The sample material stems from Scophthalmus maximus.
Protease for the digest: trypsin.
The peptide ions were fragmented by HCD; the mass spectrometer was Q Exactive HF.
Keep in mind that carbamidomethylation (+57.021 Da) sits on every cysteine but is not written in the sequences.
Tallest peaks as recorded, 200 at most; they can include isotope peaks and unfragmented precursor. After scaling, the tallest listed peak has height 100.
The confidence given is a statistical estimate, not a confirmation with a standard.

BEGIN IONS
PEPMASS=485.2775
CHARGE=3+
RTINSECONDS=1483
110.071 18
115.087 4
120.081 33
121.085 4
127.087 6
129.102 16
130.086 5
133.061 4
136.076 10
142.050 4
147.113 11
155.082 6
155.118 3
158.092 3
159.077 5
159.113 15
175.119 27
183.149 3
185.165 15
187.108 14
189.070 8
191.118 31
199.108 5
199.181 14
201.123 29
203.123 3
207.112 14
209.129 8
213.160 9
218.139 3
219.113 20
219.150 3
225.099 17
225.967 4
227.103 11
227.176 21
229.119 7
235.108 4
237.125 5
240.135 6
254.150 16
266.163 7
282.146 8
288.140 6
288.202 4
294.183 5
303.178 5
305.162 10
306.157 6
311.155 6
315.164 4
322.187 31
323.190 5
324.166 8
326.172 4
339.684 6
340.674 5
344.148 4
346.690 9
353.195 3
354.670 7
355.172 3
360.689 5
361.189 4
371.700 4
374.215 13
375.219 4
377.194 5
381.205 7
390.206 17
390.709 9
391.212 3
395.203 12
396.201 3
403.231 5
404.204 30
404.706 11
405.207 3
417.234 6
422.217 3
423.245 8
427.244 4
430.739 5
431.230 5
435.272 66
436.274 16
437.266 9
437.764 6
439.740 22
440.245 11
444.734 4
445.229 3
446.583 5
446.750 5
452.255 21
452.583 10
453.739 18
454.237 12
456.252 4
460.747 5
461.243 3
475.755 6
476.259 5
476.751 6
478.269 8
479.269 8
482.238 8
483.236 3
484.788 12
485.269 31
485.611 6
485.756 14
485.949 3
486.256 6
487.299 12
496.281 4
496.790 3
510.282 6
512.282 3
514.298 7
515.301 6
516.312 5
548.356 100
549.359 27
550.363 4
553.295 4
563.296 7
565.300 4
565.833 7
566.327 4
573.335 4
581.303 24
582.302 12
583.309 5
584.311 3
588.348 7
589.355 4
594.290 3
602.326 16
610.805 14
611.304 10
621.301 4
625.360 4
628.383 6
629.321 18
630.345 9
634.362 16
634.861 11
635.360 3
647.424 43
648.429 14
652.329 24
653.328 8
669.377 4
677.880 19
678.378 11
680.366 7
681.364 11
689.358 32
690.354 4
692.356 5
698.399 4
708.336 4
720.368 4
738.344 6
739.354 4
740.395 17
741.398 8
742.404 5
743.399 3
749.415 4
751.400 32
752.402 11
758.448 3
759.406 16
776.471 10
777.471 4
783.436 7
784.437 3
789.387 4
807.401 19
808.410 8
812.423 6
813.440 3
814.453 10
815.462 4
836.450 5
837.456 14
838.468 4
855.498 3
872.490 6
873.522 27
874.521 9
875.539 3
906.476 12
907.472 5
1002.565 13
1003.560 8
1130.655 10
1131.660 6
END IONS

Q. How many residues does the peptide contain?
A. Peptide length = 12 residues.

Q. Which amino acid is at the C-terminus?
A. Arginine, i.e. R.

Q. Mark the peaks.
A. {"110.07": "immonium H", "120.08": "immonium F", "121.09": "immonium F iso1", "158.09": "y1-NH3", "159.11": "a2", "175.12": "y1", "185.17": "int. VL-CO", "187.11": "b2", "199.11": "int. EP-CO", "199.18": "int. LI-CO", "201.12": "int. EV-CO", "213.16": "int. VL", "218.14": "y3 2+", "225.10": "int. SH", "227.10": "int. EP", "227.18": "int. LI", "229.12": "int. EV", "266.16": "int. HK", "305.16": "y2-NH3", "306.16": "b3-H2O", "322.19": "y2", "323.19": "y2 iso1", "324.17": "b3", "326.17": "int. PEV", "339.68": "b6 2+", "353.20": "int. SHK", "395.20": "b7-H2O 2+", "404.20": "b7 2+", "404.71": "b7 2+ iso1", "405.21": "b7 2+ iso2", "423.25": "y10 3+", "435.27": "y3", "436.27": "y3 iso1", "437.27": "y7 2+", "437.76": "y7 2+ iso1", "444.73": "b8-H2O 2+", "445.23": "b8-NH3 2+", "452.26": "y11 3+", "453.74": "b8 2+", "454.24": "b8 2+ iso1", "479.27": "parent-H2O 3+", "482.24": "int. SHKE", "510.28": "b9 2+", "548.36": "y4", "549.36": "y4 iso1", "550.36": "y4 iso2", "563.30": "b5-H2O", "565.83": "y9 2+", "581.30": "b5", "582.30": "b5 iso1", "583.31": "b5 iso2", "584.31": "b5 iso3", "625.36": "y10-H2O 2+", "634.36": "y10 2+", "634.86": "y10 2+ iso1", "635.36": "y10 2+ iso2", "647.42": "y5", "648.43": "y5 iso1", "677.88": "y11 2+", "678.38": "y11 2+ iso1", "776.47": "y6", "777.47": "y6 iso1", "789.39": "b7-H2O", "807.40": "b7", "808.41": "b7 iso1", "873.52": "y7", "874.52": "y7 iso1", "906.48": "b8", "907.47": "b8 iso1", "1002.57": "y8", "1003.56": "y8 iso1", "1130.66": "y9", "1131.66": "y9 iso1"}

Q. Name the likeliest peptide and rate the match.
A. VSHKEPEVLIFR (secure, 99%)
Probably mixed in: AFVSSPSFK [z=2] - y1 147.11, b2 219.11, y2 294.18, y4 478.27, y5 565.30, y6 652.33, y7 751.40